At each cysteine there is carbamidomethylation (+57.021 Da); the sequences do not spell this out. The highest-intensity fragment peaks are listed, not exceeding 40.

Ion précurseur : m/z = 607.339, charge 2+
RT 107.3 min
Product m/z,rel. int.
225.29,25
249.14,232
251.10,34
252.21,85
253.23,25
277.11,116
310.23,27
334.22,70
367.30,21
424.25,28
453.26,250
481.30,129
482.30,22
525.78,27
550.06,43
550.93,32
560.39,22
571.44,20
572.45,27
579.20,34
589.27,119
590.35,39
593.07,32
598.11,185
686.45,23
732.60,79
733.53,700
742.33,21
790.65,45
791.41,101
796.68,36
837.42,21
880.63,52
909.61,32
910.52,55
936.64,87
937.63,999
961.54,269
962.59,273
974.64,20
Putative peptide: YIGFPLVGDPK[+8.0142]
Est. probability: 0.99
Modifications: a heavy SILAC label on K11
Calculated monoisotopic mass: 1212.6634 Da
Matched intensity: 68%
Bond coverage: 6 of 10
Protein match: Pseudouridine synthase (NWMN_1108, A0A0H3K874)
Residues: 243-253
Marked peaks: 252.21 (y2), 367.30 (y3), 424.25 (y4), 733.53 (y7), 880.63 (y8), 937.63 (y9), 277.11 (b2), 334.22 (b3), 481.30 (b4), 790.65 (b7), 962.59 (b9), 560.39 (b5-H2O), 249.14 (a2), 453.26 (a4), 482.30 (b4 isotope)

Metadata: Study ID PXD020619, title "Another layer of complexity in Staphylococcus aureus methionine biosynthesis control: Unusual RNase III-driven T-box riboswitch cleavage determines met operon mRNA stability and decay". The sample derives from Staphylococcus aureus subsp. aureus str. Newman. The peptides result from digestion with trypsin. The method of fragmentation was CID. Fragment tolerance: 0.5 m/z.